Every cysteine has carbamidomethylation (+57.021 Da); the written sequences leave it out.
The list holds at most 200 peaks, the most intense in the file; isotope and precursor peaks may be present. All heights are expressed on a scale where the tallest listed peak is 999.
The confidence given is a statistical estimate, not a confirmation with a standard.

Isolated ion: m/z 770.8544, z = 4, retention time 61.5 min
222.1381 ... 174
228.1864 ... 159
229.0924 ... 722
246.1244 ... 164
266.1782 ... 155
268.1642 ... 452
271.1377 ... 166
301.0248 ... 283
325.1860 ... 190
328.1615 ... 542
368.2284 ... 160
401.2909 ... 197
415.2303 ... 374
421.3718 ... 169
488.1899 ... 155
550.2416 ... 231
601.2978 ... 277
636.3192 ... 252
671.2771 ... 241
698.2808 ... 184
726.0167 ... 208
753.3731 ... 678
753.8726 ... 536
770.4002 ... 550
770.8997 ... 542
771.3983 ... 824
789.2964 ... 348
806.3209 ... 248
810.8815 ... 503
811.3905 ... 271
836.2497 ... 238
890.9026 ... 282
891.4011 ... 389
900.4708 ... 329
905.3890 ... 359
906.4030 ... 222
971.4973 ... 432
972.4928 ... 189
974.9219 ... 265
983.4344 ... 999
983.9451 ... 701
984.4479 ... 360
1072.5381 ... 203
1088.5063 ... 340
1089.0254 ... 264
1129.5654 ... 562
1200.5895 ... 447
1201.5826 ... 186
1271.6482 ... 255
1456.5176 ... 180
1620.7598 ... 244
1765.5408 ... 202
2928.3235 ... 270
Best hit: NNVCFGGGVPIGGACN[Deamidated]SFAAGTATNRNPGNK
Match probability: 0.99
Matched intensity: 62%
Cleavages seen: 16 of 30
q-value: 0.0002
Protein match: Alginate export domain-containing protein (NITMOv2_4425, A0A0K2GIM6)
Species: Nitrospira moscoviensis
Neutral mass: 3079.388 Da
Residues the ladder does not order: F5-G8, P10-I11, G12-A14, S17-F18, T24-N27, P28-K31
Peaks accounted for: b2 229.0924 | internal PIG 268.1642 | internal GGGV 271.1377 | internal PIGG 325.1860 | b3 328.1615 | y4 415.2303 | b4 488.1899 | y13²⁺ 636.3192 | y22³⁺ 726.0167 | y15²⁺ 753.3731 | y15²⁺ isotope 753.8726 | b8-NH3 789.2964 | b8 806.3209 | y16²⁺ 810.8815 | y16²⁺ isotope 811.3905 | y17²⁺ 890.9026 | y17²⁺ isotope 891.4011 | y8 900.4708 | b9 905.3890 | y9 971.4973 | y9 isotope 972.4928 | y20-NH3²⁺ 974.9219 | y20²⁺ 983.4344 | y10 1072.5381 | y22²⁺ 1088.5063 | y11 1129.5654 | y12 1200.5895 | y12 isotope 1201.5826 | y13 1271.6482 | y16 1620.7598

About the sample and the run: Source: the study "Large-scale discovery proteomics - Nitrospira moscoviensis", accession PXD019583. The biological source of the sample is Nitrospira moscoviensis. Experimental condition: run type: fraction series; strain: M-1; genome: NZ_CP011801.1; material: cells; medium: NOB mineral salts medium with nitrite; setting: membrane bioreactor, steady state; extract: soluble protein fraction, high pH reversed-phase fractionated; fraction: high pH fraction 6. Enzyme: trypsin. For these measurements the instrument was Q Exactive.